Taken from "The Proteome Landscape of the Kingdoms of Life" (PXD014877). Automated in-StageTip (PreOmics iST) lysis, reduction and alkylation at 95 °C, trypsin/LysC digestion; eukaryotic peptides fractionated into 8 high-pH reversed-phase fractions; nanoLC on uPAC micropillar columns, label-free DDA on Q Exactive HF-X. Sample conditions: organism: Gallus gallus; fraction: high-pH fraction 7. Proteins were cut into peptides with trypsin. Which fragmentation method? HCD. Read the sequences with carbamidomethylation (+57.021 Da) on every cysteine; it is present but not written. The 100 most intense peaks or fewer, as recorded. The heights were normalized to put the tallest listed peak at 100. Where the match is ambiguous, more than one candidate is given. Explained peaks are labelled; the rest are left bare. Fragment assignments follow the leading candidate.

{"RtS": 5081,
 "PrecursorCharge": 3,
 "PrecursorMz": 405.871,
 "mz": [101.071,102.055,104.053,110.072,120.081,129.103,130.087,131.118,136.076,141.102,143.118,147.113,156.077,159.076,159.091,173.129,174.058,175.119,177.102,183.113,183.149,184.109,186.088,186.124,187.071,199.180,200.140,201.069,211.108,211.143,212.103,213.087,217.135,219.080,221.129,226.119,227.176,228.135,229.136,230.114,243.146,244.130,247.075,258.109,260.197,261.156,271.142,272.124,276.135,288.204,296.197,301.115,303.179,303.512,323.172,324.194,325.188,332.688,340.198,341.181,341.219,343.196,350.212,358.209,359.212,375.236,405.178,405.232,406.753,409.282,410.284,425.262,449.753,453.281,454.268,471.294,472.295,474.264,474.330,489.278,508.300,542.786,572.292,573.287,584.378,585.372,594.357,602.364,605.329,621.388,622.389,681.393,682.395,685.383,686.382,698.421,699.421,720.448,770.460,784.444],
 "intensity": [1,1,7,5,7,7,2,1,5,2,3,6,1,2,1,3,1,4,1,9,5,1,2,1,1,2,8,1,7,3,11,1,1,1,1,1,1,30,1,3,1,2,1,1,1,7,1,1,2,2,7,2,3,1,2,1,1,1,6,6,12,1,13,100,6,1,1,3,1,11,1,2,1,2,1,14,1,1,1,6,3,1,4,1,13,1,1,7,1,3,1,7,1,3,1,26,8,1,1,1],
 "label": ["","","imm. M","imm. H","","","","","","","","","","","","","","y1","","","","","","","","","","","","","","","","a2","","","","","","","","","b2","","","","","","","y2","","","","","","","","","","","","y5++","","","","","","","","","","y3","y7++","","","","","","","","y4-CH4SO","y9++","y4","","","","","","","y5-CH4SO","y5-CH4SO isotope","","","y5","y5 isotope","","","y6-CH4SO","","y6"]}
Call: MDANVIM(+15.99)HLR [medium, 75%]; else MDANVLM(+15.99)HLR [very low, 10%]
The I/L forms fit the peaks equally well.
Neutral mass: 1214.591 Da